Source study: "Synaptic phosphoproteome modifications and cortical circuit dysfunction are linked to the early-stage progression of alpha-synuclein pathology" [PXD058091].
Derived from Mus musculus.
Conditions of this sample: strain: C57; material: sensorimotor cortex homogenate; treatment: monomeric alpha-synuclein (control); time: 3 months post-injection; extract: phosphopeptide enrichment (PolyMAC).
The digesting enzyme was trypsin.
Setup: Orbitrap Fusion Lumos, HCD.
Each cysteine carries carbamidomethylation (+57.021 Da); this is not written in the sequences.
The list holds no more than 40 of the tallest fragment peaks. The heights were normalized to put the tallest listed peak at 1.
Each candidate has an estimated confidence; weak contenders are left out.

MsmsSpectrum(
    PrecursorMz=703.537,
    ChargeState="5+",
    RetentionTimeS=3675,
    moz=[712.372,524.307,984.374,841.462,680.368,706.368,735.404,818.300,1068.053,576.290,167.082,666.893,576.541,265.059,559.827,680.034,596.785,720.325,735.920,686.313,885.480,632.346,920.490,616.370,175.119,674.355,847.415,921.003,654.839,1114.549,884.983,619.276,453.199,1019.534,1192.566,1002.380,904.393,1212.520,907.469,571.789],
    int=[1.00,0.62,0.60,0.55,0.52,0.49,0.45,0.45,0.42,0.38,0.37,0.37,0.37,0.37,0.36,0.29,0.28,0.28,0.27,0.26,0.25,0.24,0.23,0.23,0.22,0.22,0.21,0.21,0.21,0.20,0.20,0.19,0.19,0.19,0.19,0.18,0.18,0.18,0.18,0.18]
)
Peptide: TPSPPEEPS(+79.97)PLPSPT(+79.97)ASPN(+0.98)HTLAPASPAPVRPR (uncertain, 60%); T(+79.97)PSPPEEPSPLPSPTAS(+79.97)PNHTLAPASPAPVRPR selected as M+1 (outside chance, 5%); TPS(+79.97)PPEEPSPLPSPTAS(+79.97)PNHTLAPASPAPVRPR selected as M+1 (outside chance, 5%); T(+79.97)PSPPEEPSPLPS(+79.97)PTASPNHTLAPASPAPVRPR selected as M+1 (outside chance, 5%)
Observed mass: 3512.649 Da
Peak assignments (best match):
175.119: y1
453.199: int PPEE
524.307: y10++
559.827: y11++
616.370: y12++
666.893: y13++
720.325: b7-H2O
841.462: y16++
884.983: y17++
885.480: y17++ 13C
920.490: y18++
984.374: b9-H2O
1002.380: b9
1114.549: b11-H3PO4
1212.520: b11